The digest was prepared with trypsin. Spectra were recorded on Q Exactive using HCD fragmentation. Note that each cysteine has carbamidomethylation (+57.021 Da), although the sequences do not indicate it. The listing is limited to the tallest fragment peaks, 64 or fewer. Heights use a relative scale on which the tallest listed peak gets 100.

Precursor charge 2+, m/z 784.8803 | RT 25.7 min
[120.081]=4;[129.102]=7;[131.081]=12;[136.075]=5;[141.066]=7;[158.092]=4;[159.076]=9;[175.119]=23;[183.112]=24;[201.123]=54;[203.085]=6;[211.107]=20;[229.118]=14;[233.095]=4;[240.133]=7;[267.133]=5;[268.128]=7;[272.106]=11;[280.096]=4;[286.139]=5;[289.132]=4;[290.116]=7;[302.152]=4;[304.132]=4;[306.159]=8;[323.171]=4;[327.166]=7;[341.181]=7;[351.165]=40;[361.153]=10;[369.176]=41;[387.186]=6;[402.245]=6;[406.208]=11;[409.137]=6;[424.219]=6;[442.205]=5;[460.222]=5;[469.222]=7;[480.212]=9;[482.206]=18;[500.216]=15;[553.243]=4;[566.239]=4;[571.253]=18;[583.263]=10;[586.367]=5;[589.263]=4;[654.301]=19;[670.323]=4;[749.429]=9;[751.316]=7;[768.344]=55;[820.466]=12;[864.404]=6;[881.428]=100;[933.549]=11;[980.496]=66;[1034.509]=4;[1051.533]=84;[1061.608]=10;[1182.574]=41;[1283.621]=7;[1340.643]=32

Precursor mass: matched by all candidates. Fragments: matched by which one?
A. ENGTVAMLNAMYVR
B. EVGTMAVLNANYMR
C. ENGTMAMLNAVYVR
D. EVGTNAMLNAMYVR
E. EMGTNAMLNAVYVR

B: EVGTMAVLNANYMR. b and y ions with a match: 1 for A, 16 for B, 1 for C, 7 for D and 1 for E.

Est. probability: 99%
Assignments: 881.428 [y7] | 1051.533 [y9] | 980.496 [y8] | 768.344 [y6] | 201.123 [a2] | 1182.574 [y10] | 369.176 [b4-H2O] | 1340.643 [y12] | 175.119 [y1] | 211.107 [b2-H2O] | 654.301 [y5] | 571.253 [b6-H2O] | 500.216 [b5-H2O] | 229.118 [b2] | 131.081 [int GT-CO] | 272.106 [int GTM-H2O] | 583.263 [y4] | 361.153 [int GTMA] | 159.076 [int GT] | 306.159 [y2] | 469.222 [y3] | 290.116 [int GTM] | 141.066 [int GT-H2O] | 268.128 [b3-H2O] | 1283.621 [y11] | 751.316 [y6-NH3] | 203.085 [int MA] | 387.186 [b4] | 864.404 [y7-NH3] | 136.075 [imm(Y)] | 286.139 [b3] | 1034.509 [y9-NH3] | 233.095 [int TM] | 302.152 [int MAV] | 589.263 [b6] | 289.132 [y2-NH3] | 670.323 [b7-H2O] | 158.092 [y1-NH3] | 304.132 [int TMA] | 566.239 [y4-NH3]